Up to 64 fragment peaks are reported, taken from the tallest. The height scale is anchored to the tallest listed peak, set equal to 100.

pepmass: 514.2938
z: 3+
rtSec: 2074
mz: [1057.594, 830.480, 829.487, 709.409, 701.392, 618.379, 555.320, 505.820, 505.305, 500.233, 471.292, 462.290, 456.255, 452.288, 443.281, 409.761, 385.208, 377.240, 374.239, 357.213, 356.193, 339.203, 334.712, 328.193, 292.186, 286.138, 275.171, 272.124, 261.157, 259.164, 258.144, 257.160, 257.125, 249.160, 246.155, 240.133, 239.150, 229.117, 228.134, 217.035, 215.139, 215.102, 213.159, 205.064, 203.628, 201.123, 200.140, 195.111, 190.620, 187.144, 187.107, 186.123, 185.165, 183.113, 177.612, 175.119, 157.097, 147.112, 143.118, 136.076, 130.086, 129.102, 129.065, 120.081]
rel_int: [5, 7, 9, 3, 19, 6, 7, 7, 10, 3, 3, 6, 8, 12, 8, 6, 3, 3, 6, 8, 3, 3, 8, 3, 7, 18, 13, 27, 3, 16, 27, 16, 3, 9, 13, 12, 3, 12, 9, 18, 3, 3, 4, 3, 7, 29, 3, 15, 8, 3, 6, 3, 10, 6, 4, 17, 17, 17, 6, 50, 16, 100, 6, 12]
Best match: VGDIVDIKANAAVQK
Est. probability: 99%
Not ruled out: none in contention
Elemental formula: C67H117N19O22; Calculated mass: 1539.8621 Da; Bonds covered: 9 of 14; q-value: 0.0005; Precursor neutral mass: 1539.860 Da; Order taken from the database: V1-G2, D6-I7, A9-A12
Ion assignments: 129.102 = a2 | 130.086 = y1-NH3 | 147.112 = y1 | 157.097 = b2 | 257.125 = internal-ANA | 257.160 = y2-H2O | 258.144 = y2-NH3 | 272.124 = b3 | 275.171 = y2 | 286.138 = internal-GDI | 356.193 = internal-NAAV | 357.213 = y3-NH3 | 374.239 = y3 | 385.208 = b4 | 701.392 = y7 | 829.487 = y8 | 1057.594 = y10

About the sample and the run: Digestion of the proteins employed trypsin. These are HCD spectra acquired on Q Exactive.